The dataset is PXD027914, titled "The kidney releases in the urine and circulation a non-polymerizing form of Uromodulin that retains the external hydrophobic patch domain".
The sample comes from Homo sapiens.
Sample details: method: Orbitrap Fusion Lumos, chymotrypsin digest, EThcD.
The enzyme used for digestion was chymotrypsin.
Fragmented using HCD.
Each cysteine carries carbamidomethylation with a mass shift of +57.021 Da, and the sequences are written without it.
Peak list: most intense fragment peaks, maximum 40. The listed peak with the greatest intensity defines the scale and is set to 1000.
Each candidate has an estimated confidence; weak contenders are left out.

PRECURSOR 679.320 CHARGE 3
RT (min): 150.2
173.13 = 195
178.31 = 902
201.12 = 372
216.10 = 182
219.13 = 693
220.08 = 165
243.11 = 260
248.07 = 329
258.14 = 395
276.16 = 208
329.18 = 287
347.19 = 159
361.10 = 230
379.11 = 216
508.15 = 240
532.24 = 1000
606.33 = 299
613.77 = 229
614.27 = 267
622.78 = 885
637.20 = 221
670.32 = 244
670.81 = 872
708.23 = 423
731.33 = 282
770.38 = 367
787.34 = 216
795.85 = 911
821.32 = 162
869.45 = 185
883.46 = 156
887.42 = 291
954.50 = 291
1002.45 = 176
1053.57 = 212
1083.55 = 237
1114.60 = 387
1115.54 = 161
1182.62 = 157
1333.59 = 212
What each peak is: [(201.12, "y2-H2O"), (216.10, "internal AGS"), (219.13, "y2"), (220.08, "a2"), (248.07, "b2"), (258.14, "y3-H2O"), (276.16, "y3"), (329.18, "y4-H2O"), (347.19, "y4"), (361.10, "b3-H2O"), (379.11, "b3"), (508.15, "b4"), (637.20, "b5"), (708.23, "b6"), (731.33, "b12²⁺"), (787.34, "b13-NH3²⁺"), (795.85, "b13²⁺"), (821.32, "b7"), (1333.59, "b11")]
Peptide call: CSMEEAINERIQEVAGSL
Match probability: 99%
Theoretical neutral mass: 2034.9350 Da | Explained intensity: 43% | Cleavages seen: 12 of 17 | Protein match: Resistin (RETN, Q9HD89) | Protein's organism: Homo sapiens | Precursor neutral mass: 2034.938 Da